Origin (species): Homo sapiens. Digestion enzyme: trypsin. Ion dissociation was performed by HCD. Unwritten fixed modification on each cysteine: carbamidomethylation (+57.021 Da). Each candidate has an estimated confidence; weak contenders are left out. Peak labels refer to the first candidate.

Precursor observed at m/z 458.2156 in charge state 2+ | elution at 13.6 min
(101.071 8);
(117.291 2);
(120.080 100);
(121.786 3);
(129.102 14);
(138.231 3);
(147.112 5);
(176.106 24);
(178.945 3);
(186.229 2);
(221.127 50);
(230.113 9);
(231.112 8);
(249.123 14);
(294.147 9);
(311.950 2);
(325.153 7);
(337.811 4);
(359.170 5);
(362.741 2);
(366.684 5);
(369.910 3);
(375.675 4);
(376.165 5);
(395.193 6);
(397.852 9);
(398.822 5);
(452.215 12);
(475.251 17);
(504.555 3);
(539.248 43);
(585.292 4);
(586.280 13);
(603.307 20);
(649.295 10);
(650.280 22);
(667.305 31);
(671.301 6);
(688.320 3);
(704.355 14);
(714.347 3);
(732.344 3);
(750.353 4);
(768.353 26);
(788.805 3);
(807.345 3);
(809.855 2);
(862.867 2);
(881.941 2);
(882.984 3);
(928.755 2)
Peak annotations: [(101.071, "Imm-Q"), (120.080, "Imm-F"), (129.102, "y1-H2O"), (147.112, "y1"), (221.127, "a2"), (230.113, "internal-TQ"), (231.112, "b2-H2O"), (249.123, "b2"), (294.147, "y2"), (325.153, "y6-H2O++"), (359.170, "b3-H2O"), (375.675, "y7-H2O++"), (376.165, "y7-NH3++"), (395.193, "y3"), (452.215, "y4"), (475.251, "y5-CH4SO"), (539.248, "y5"), (603.307, "y6-CH4SO"), (649.295, "y6-H2O"), (650.280, "y6-NH3"), (667.305, "y6"), (704.355, "y7-CH4SO"), (768.353, "y7")]
Candidate sequences:
1) FTQSGTM(+15.99)K (confidence 99%)
Calculated mass: 914.4168 Da | Precursor error: -0.1 ppm | Neutral mass: 914.417 Da | Order not fixed by the main ion series: none